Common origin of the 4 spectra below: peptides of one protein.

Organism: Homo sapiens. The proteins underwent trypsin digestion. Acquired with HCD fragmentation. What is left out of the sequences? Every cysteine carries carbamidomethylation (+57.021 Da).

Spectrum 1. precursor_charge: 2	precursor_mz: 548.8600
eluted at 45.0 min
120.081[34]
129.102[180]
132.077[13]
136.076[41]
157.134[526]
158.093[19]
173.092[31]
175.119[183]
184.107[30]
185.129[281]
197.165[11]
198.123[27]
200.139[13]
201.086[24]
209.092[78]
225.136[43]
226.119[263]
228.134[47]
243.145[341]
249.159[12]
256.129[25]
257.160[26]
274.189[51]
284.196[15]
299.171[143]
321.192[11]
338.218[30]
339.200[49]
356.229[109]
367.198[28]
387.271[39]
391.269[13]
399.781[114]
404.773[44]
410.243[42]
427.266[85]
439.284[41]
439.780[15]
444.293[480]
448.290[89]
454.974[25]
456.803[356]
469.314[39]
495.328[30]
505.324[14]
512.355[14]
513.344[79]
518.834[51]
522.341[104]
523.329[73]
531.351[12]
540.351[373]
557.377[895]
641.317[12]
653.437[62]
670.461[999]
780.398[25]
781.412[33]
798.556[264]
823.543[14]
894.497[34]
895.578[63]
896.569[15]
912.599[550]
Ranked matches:
1) AINKLIGLVR	90%
Fragment matches: {"a2": 157.134, "y1-NH3": 158.093, "y1": 175.119, "b2": 185.129, "int(IN-CO)": 200.139, "int(IN)": 228.134, "int(NK)": 243.145, "y2-NH3": 257.160, "y2": 274.189, "int(LIG)": 284.196, "b3": 299.171, "int(INK)": 356.229, "y3": 387.271, "y7-NH3²⁺": 391.269, "y7²⁺": 399.781, "b4-NH3": 410.243, "b4": 427.266, "y4": 444.293, "y8-NH3²⁺": 448.290, "y8²⁺": 456.803, "int(INKL)": 469.314, "a5": 512.355, "y9²⁺": 513.344, "b5-H2O": 522.341, "b5-NH3": 523.329, "b5": 540.351, "y5": 557.377, "b6": 653.437, "y6": 670.461, "y7": 798.556, "b8": 823.543, "y8-NH3": 895.578, "y8": 912.599}

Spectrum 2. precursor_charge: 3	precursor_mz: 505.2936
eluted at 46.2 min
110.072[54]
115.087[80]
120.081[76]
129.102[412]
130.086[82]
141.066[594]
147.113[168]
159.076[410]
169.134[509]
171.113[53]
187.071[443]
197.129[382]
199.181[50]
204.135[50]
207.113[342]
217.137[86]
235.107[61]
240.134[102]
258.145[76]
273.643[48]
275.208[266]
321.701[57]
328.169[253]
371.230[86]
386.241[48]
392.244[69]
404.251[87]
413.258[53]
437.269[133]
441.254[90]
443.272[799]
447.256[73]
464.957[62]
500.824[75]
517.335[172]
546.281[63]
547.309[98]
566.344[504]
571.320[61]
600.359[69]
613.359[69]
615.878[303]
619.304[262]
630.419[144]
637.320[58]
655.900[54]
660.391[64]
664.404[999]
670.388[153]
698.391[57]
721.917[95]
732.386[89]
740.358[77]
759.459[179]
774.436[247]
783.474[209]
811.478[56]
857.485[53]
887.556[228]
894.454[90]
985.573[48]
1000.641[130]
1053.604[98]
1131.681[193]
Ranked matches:
1) ADPVMIKEILEKK	99%
Fragment matches: {"y1-H2O": 129.102, "y1-NH3": 130.086, "y1": 147.113, "a2": 159.076, "int(PV-CO)": 169.134, "b2": 187.071, "int(PV)": 197.129, "int(KE-H2O)": 240.134, "int(KE)": 258.145, "y2": 275.208, "int(PVM)": 328.169, "y6-H2O²⁺": 371.230, "y3-H2O": 386.241, "y3": 404.251, "int(PVMI)": 441.254, "y11³⁺": 443.272, "y8²⁺": 500.824, "y4": 517.335, "y9²⁺": 566.344, "y10²⁺": 615.878, "y5": 630.419, "y11²⁺": 664.404, "int(PVMIKE)": 698.391, "y12²⁺": 721.917, "y6": 759.459, "y7": 887.556, "y8": 1000.641, "y9": 1131.681}

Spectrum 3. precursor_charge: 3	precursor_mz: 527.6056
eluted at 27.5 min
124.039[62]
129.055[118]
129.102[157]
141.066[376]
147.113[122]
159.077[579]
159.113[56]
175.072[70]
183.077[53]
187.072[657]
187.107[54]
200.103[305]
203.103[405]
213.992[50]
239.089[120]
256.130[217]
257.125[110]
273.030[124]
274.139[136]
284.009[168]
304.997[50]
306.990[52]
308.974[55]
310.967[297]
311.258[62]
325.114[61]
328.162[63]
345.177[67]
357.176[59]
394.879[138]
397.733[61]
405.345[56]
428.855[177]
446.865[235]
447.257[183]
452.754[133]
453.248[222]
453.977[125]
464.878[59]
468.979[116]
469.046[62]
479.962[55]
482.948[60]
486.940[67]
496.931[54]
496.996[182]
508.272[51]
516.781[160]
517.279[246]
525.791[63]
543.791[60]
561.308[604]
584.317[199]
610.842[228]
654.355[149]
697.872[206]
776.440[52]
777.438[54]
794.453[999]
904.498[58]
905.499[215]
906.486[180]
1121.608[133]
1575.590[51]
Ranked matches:
1) GESSVAQQPLHTAQK	99%
Fragment matches: {"y1-H2O": 129.102, "y1": 147.113, "a2": 159.077, "int(SV-CO)": 159.113, "int(SS)": 175.072, "b2": 187.072, "int(SV)": 187.107, "int(AQ)": 200.103, "int(SSV-H2O)": 256.130, "int(QQ)": 257.125, "int(SSV)": 274.139, "int(AQQ)": 328.162, "int(SSVA)": 345.177, "y7²⁺": 397.733, "y4": 447.257, "y8-H2O²⁺": 452.754, "y8-NH3²⁺": 453.248, "y9-H2O²⁺": 516.781, "y9-NH3²⁺": 517.279, "y9²⁺": 525.791, "y10²⁺": 561.308, "y5": 584.317, "y11²⁺": 610.842, "y12²⁺": 654.355, "y13²⁺": 697.872, "y7-H2O": 776.440, "y7": 794.453, "y8-H2O": 904.498, "y10": 1121.608}

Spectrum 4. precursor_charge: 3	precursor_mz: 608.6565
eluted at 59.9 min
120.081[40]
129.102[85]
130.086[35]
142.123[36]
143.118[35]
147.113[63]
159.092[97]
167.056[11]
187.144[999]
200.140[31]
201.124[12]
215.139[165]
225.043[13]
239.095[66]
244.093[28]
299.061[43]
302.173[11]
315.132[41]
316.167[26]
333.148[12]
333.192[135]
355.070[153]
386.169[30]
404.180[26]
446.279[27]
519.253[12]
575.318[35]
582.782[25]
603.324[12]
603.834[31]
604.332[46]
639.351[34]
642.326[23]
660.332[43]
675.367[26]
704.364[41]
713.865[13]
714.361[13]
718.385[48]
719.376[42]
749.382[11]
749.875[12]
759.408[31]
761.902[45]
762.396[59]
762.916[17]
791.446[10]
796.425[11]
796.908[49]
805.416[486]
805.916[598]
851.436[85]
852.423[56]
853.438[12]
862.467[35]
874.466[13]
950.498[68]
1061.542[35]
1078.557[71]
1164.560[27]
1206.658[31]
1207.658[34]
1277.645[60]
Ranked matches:
1) TISSSAAKQVFEELWK	99%
Fragment matches: {"Imm-F": 120.081, "y1-H2O": 129.102, "y1-NH3": 130.086, "y1": 147.113, "Imm-W": 159.092, "a2": 187.144, "int(AK)": 200.140, "int(IS)": 201.124, "b2": 215.139, "b3": 302.173, "y2-NH3": 316.167, "y2": 333.192, "y3": 446.279, "y4": 575.318, "y9²⁺": 603.834, "y10²⁺": 639.351, "y5": 704.364, "y12²⁺": 718.385, "y13²⁺": 761.902, "y14-NH3²⁺": 796.908, "y14²⁺": 805.416, "y14²⁺ iso1": 805.916, "y6": 851.436, "y15-NH3²⁺": 853.438, "b9": 874.466, "y7": 950.498, "y8-NH3": 1061.542, "y8": 1078.557, "y9": 1206.658, "y9 iso1": 1207.658}

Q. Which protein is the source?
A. Glutamyl-tRNA(Gln) amidotransferase subunit B, mitochondrial (GATB, O75879).

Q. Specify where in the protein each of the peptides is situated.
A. GESSVAQQPLHTAQK (41-55), TISSSAAKQVFEELWK (462-477), AINKLIGLVR (526-535), ADPVMIKEILEKK (542-554).

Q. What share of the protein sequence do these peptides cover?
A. Residue count: 54 covered of 557 total (10%).